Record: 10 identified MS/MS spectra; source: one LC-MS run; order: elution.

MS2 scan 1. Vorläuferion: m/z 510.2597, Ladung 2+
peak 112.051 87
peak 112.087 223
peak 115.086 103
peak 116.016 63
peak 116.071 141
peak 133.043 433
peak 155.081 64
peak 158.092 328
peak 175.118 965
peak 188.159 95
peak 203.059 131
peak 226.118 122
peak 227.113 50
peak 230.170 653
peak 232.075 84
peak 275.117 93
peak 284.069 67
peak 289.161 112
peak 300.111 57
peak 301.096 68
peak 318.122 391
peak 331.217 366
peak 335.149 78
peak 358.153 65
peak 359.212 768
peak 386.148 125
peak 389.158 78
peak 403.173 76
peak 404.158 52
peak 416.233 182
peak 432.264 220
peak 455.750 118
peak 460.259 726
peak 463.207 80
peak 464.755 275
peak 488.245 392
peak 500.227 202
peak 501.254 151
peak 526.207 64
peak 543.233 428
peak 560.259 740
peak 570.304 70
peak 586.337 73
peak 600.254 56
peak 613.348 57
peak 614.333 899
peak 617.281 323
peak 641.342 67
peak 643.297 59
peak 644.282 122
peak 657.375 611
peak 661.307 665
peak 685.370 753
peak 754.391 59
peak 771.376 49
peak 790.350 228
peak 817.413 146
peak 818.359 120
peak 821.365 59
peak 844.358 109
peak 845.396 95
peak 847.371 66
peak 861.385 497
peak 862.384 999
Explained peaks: 112.087 (immonium R-NH3), 133.043 (immonium C(cam)), 155.081 (internal-PG), 158.092 (y1-NH3), 175.118 (y1), 226.118 (internal-PGA), 230.170 (whole tag), 232.075 (internal-AC[+57.0215]), 318.122 (y2-NH3), 331.217 (a1), 335.149 (y2), 359.212 (b1), 386.148 (internal-PGAC[+57.0215]), 389.158 (y3-NH3), 432.264 (a2), 460.259 (b2), 463.207 (y4), 501.254 (precursor-H2O^2), 543.233 (y5-NH3), 560.259 (y5), 586.337 (a4), 614.333 (b4), 643.297 (y6-H2O), 644.282 (y6-NH3), 657.375 (a5), 661.307 (y6), 685.370 (b5), 845.396 (b6)
Top candidate: [+229.1629]-ETPGAC[+57.0215]R - 0.99
Mods: a TMT 6/10/11-plex tag on the N-terminus and carbamidomethylation on C6 | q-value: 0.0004 | Precursor neutral mass: 1018.505 Da | Order not shown by the fragments: none

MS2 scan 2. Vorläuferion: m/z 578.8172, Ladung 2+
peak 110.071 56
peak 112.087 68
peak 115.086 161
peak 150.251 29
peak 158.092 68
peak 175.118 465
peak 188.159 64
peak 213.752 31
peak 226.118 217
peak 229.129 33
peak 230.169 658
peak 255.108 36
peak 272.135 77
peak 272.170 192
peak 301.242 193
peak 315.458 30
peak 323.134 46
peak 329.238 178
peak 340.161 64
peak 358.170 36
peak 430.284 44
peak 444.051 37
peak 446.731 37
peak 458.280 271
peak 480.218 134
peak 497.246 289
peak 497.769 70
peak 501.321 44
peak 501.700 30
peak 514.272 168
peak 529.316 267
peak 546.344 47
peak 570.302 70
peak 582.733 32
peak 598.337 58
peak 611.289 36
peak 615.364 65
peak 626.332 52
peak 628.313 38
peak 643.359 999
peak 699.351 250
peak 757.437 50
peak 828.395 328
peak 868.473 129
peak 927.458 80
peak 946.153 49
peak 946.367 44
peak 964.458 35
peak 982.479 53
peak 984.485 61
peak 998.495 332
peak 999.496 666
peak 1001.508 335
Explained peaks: 112.087 (immonium R-NH3), 158.092 (y1-NH3), 175.118 (y1), 226.118 (internal-PQ), 230.169 (whole tag), 272.135 (y2-NH3), 301.242 (a1), 329.238 (b1), 340.161 (internal-NPQ), 430.284 (a2), 458.280 (b2), 497.246 (y4-NH3), 501.321 (a3), 514.272 (y4), 529.316 (b3), 570.302 (precursor-NH3^2), 611.289 (y5-NH3), 615.364 (a4), 626.332 (b4-NH3), 628.313 (y5), 643.359 (b4), 699.351 (y6), 828.395 (y7), 868.473 (b6)
Top candidate: [+229.1629]-VEANPQNR - 0.99
Mods: a TMT 6/10/11-plex tag on the N-terminus | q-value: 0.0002 | Precursor neutral mass: 1155.620 Da | Order not shown by the fragments: P5-Q6

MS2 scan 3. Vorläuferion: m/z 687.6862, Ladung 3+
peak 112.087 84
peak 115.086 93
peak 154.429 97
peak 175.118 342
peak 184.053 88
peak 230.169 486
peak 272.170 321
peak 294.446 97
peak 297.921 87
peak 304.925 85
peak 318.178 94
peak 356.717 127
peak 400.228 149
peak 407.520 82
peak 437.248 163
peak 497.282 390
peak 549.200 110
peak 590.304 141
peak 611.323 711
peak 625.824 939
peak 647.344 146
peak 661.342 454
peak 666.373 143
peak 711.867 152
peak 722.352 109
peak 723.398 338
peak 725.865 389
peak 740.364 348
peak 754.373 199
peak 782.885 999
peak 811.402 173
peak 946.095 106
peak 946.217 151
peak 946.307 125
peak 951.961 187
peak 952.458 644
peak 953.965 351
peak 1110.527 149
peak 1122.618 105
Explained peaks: 112.087 (immonium R-NH3), 175.118 (y1), 230.169 (whole tag), 400.228 (y4), 497.282 (y5), 590.304 (b12^2), 611.323 (y7), 625.824 (b13^2), 661.342 (b14^2), 666.373 (b4-NH3), 722.352 (y8-H2O), 723.398 (b5-NH3), 725.865 (b15^2), 740.364 (y8), 754.373 (b16^2), 782.885 (b17^2), 811.402 (y9), 1110.527 (y14)
Top candidate: [+229.1629]-ERPAGPGGGGGGAAEGGPPAGR - 0.90
Mods: a TMT 6/10/11-plex tag on the N-terminus | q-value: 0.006 | Precursor neutral mass: 2060.037 Da | Order not shown by the fragments: E1-G8, P19-G21

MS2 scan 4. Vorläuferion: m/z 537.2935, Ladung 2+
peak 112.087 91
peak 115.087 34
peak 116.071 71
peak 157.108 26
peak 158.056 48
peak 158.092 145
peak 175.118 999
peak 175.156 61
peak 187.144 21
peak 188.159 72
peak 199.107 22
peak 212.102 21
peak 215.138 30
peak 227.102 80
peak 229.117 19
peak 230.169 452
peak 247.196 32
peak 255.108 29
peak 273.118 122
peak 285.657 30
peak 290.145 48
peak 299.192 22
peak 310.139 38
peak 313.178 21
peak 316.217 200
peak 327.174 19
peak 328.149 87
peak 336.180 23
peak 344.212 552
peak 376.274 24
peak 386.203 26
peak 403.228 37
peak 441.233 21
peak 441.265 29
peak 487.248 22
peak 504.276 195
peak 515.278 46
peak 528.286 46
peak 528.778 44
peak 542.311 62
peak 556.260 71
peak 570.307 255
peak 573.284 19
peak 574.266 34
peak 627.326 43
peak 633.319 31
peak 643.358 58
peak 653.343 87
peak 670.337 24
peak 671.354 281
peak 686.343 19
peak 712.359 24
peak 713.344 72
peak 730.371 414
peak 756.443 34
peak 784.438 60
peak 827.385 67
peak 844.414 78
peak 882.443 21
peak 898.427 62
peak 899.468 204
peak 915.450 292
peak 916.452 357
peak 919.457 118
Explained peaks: 112.087 (immonium R-NH3), 157.108 (y1-H2O), 158.092 (y1-NH3), 175.118 (y1), 187.144 (internal-TL-CO), 199.107 (internal-PE-CO), 215.138 (internal-TL), 227.102 (internal-PE), 229.117 (internal-LD), 230.169 (whole tag), 273.118 (y2-NH3), 290.145 (y2), 310.139 (internal-PET-H2O), 316.217 (a1), 328.149 (internal-PET), 344.212 (b1), 386.203 (y3-NH3), 403.228 (y3), 441.233 (internal-PETL), 441.265 (b2), 487.248 (y4-NH3), 504.276 (y4), 528.286 (precursor-H2O^2), 528.778 (precursor-NH3^2), 542.311 (a3), 556.260 (internal-PETLD), 570.307 (b3), 633.319 (y5), 643.358 (a4), 653.343 (b4-H2O), 671.354 (b4), 712.359 (y6-H2O), 713.344 (y6-NH3), 730.371 (y6), 756.443 (a5), 784.438 (b5), 882.443 (b6-NH3), 899.468 (b6)
Top candidate: [+229.1629]-NPETLDR - 0.99
Mods: a TMT 6/10/11-plex tag on the N-terminus | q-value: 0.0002 | Precursor neutral mass: 1072.572 Da | Order not shown by the fragments: none

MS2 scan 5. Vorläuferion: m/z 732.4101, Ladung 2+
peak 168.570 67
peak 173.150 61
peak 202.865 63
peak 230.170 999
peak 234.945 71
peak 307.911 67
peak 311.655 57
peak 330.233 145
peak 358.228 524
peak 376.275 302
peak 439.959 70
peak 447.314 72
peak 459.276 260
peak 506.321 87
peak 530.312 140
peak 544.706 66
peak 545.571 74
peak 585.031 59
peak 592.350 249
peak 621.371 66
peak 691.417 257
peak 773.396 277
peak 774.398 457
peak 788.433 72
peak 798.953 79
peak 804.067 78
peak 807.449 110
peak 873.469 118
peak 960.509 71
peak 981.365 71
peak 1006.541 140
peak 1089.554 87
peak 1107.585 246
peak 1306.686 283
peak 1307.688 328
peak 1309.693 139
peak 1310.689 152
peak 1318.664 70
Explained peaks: 230.170 (whole tag), 330.233 (a1), 358.228 (b1), 376.275 (y1), 459.276 (b2), 530.312 (b3), 592.350 (y3), 691.417 (y4), 773.396 (b5), 788.433 (y5-H2O), 1089.554 (y8-NH3)
Top candidate: [+229.1629]-QTAQDVSEK[+229.1629] - 0.99
Mods: a TMT 6/10/11-plex tag on the N-terminus and a TMT 6/10/11-plex tag on K9 | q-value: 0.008 | Precursor neutral mass: 1462.806 Da | Order not shown by the fragments: Q4-D5, S7-E8

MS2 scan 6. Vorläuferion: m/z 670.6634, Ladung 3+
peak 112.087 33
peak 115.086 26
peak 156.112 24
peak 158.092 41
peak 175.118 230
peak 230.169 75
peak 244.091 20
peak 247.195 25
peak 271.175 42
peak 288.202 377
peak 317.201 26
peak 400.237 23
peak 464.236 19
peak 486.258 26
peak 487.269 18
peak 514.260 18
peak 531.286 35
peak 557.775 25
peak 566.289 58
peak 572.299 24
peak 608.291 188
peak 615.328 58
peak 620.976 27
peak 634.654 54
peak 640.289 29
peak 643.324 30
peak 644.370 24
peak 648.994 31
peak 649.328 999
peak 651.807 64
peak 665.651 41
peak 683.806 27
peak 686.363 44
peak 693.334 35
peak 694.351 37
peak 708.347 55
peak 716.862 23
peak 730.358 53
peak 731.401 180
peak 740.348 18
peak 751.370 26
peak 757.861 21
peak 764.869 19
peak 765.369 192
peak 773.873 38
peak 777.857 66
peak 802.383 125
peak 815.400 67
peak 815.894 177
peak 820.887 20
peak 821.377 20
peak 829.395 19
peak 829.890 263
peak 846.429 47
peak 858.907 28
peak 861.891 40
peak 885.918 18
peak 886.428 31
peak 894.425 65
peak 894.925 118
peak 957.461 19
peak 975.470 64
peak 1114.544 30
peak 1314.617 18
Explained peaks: 112.087 (immonium R-NH3), 158.092 (y1-NH3), 175.118 (y1), 230.169 (whole tag), 271.175 (y2-NH3), 288.202 (y2), 317.201 (b1), 400.237 (b2-CH4SO), 464.236 (b2), 487.269 (b3-CH4SO), 514.260 (y4-NH3), 531.286 (y4), 557.775 (y9-NH3^2), 566.289 (y9^2), 615.328 (b4-CH4SO), 640.289 (b9^2), 644.370 (y5), 649.328 (precursor-CH4SO^3), 683.806 (b10^2), 686.363 (b5-CH4SO), 730.358 (y12^2), 731.401 (y6), 740.348 (b11^2), 764.869 (y13-H2O^2), 773.873 (y13^2), 815.400 (b6-CH4SO), 829.395 (y7-NH3), 846.429 (y7), 861.891 (b13^2), 957.461 (y8-H2O), 975.470 (y8), 1114.544 (y9-NH3), 1314.617 (y11-NH3)
Top candidate: [+229.1629]-SM[+15.9949]SQAEREDSINEIR - 0.99
Mods: a TMT 6/10/11-plex tag on the N-terminus and oxidation on M2 | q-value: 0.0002 | Precursor neutral mass: 2008.968 Da | Order not shown by the fragments: Q4-E6, N12-E13

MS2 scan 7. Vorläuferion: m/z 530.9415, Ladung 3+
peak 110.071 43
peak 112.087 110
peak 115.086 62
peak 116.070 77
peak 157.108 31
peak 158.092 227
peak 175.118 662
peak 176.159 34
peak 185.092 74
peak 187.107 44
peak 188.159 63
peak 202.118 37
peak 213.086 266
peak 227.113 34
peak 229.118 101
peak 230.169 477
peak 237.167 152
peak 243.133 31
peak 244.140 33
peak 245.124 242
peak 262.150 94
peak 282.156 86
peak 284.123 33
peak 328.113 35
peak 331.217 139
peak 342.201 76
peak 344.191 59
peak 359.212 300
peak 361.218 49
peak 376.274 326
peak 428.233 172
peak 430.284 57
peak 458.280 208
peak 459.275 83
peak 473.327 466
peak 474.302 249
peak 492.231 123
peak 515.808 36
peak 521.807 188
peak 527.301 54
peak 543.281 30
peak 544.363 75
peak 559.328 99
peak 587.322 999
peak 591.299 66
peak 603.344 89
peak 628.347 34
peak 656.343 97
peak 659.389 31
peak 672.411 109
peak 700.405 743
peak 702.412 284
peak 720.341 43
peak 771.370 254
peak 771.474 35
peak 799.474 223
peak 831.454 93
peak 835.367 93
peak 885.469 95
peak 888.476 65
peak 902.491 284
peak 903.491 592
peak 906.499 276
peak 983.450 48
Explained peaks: 230.169 (whole tag), 237.167 (y2^2), 376.274 (y1), 428.233 (b2-CH4SO), 473.327 (y2), 492.231 (b2), 527.301 (b3-CH4SO), 544.363 (y3), 591.299 (b3), 656.343 (b4-CH4SO), 659.389 (y4), 720.341 (b4), 771.370 (b5-CH4SO), 835.367 (b5), 983.450 (b7-CH4SO)
Top candidate: [+229.1629]-M[+15.9949]DVEDPDAPK[+229.1629] - 0.90
Mods: a TMT 6/10/11-plex tag on the N-terminus, oxidation on M1 and a TMT 6/10/11-plex tag on K10 | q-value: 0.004 | Precursor neutral mass: 1589.803 Da | Order not shown by the fragments: M1-D2
Probable co-eluting peptide: [+229.1629]-EVEIVSR (2+), giving 175.118 (y1), 262.150 (y2), 361.218 (y3), 458.280 (b2), 474.302 (y4), 587.322 (b3), 603.344 (y5), 700.405 (b4), 702.412 (y6), 799.474 (b5)

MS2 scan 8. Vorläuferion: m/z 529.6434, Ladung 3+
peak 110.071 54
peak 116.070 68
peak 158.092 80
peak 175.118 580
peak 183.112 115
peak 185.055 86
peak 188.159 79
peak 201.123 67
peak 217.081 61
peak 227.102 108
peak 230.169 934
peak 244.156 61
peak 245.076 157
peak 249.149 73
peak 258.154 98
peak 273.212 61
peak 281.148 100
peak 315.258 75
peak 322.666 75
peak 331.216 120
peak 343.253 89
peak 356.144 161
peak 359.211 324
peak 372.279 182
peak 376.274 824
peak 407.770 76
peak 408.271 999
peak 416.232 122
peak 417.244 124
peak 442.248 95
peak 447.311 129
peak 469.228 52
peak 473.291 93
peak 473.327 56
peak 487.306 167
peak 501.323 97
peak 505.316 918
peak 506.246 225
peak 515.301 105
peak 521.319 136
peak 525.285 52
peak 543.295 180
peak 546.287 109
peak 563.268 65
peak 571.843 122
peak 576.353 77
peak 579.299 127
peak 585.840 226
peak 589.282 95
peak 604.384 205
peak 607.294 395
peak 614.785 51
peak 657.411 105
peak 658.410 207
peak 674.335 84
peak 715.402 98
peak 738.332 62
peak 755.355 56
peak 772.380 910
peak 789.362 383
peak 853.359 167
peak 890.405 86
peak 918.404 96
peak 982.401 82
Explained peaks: 158.092 (y1-NH3), 175.118 (y1), 230.169 (whole tag), 315.258 (a1), 343.253 (b1), 356.144 (internal-PEE), 408.271 (b3^2), 417.244 (y3), 469.228 (internal-PEEI), 521.319 (b5^2), 546.287 (y4), 585.840 (b6^2), 755.355 (y6-NH3), 772.380 (y6)
Top candidate: [+229.1629]-IK[+229.1629]DPEEIER - 0.99
Mods: a TMT 6/10/11-plex tag on the N-terminus and a TMT 6/10/11-plex tag on K2 | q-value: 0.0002 | Precursor neutral mass: 1585.908 Da | Order not shown by the fragments: K2-D3, P4-E5, I7-E8
Probable co-eluting peptide: [+229.1629]-EM[+15.9949]TMDEVEK[+229.1629] (3+), giving 376.274 (y1), 505.316 (y2), 506.246 (b2), 604.384 (y3), 607.294 (b3), 738.332 (b4), 853.359 (b5), 982.401 (b6)

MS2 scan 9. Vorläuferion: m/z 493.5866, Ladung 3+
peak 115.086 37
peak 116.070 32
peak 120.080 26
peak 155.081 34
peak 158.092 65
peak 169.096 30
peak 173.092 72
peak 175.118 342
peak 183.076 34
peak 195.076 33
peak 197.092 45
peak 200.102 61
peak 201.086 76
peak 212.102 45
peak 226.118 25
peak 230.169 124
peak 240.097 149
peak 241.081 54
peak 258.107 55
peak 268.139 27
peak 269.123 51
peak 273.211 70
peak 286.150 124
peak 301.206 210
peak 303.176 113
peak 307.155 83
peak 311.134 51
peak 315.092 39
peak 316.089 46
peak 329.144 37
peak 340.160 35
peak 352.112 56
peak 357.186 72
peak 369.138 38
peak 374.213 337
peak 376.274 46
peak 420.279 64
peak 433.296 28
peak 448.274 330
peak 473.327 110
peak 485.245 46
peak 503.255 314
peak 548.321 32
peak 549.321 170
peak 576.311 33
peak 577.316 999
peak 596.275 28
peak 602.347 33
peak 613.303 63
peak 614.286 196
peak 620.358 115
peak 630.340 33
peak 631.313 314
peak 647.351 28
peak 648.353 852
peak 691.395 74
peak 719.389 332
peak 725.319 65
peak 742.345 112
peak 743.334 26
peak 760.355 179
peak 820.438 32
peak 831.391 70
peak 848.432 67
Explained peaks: 120.080 (immonium F), 158.092 (y1-NH3), 173.092 (internal-EA-CO), 175.118 (y1), 183.076 (internal-EA-H2O), 200.102 (internal-AQ), 201.086 (internal-EA), 230.169 (whole tag), 240.097 (internal-EQ-H2O), 258.107 (internal-EQ), 273.211 (a1), 286.150 (y2-NH3), 301.206 (b1), 303.176 (y2), 307.155 (y5-H2O^2), 311.134 (internal-AEQ-H2O), 329.144 (internal-AEQ), 357.186 (y3-NH3), 374.213 (y3), 420.279 (a2), 448.274 (b2), 485.245 (y4-H2O), 503.255 (y4), 549.321 (a3), 577.316 (b3), 613.303 (y5-H2O), 614.286 (y5-NH3), 620.358 (a4), 630.340 (b4-H2O), 631.313 (y5), 648.353 (b4), 691.395 (a5), 719.389 (b5), 742.345 (y6-H2O), 743.334 (y6-NH3), 760.355 (y6), 820.438 (a6), 831.391 (y7), 848.432 (b6)
Top candidate: [+229.1629]-AFEAAEQEAQR - 0.99
Mods: a TMT 6/10/11-plex tag on the N-terminus | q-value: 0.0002 | Precursor neutral mass: 1477.738 Da | Order not shown by the fragments: none

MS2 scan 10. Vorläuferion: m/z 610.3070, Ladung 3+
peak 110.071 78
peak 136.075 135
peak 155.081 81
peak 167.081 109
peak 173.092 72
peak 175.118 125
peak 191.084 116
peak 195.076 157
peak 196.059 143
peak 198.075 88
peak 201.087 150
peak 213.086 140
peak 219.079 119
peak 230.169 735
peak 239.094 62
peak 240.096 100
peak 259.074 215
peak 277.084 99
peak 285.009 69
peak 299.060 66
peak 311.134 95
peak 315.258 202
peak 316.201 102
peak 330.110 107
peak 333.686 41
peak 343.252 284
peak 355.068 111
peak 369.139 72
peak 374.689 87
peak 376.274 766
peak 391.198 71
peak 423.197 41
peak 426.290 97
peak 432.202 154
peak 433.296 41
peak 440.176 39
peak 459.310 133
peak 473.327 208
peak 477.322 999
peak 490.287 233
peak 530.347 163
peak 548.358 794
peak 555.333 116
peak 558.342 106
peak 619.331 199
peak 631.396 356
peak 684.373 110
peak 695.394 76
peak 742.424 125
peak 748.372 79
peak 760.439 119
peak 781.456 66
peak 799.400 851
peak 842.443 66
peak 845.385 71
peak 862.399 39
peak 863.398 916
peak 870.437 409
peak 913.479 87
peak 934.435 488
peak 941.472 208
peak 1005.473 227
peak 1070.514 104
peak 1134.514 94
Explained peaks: 155.081 (internal-AT-H2O), 173.092 (internal-AT), 191.084 (internal-M[+15.9949]A-CO), 201.087 (internal-AE), 219.079 (internal-M[+15.9949]A), 230.169 (whole tag), 259.074 (internal-M[+15.9949]E-H2O), 277.084 (internal-M[+15.9949]E), 315.258 (a1), 343.252 (b1), 376.274 (y1), 426.290 (b2-CH4SO), 459.310 (y2-H2O), 477.322 (y2), 490.287 (b2), 530.347 (y3-H2O), 548.358 (y3), 555.333 (b3-CH4SO), 619.331 (b3), 631.396 (y4-CH4SO), 684.373 (b4-CH4SO), 695.394 (y4), 748.372 (b4), 760.439 (y5-CH4SO), 799.400 (b5-CH4SO), 845.385 (b5-H2O), 863.398 (b5), 870.437 (b6-CH4SO), 934.435 (b6), 941.472 (b7-CH4SO), 1005.473 (b7), 1070.514 (b8-CH4SO), 1134.514 (b8)
Top candidate: [+229.1629]-IM[+15.9949]EEDAAEM[+15.9949]ATK[+229.1629] - 0.99
Mods: a TMT 6/10/11-plex tag on the N-terminus, oxidation on M2, oxidation on M9 and a TMT 6/10/11-plex tag on K12 | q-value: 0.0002 | Precursor neutral mass: 1827.899 Da | Order not shown by the fragments: none

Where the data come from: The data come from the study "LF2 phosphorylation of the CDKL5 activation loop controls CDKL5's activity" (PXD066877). The sample was taken from Chlamydomonas reinhardtii. The study asks how the kinase CDKL5 (LF5) is activated by LF2 and how its loss changes cilia in Chlamydomonas. Purified flagella from wild type and lf5 mutant cells, along with CDKL5 mutant and rescued strains, were compared by TMT-labelled proteomics and phosphoproteomics. Each run holds a TMT mix of several strains. The sample: method: TMT 6-plex, Q Exactive Plus. Cleaved with trypsin. Dissociation method: HCD.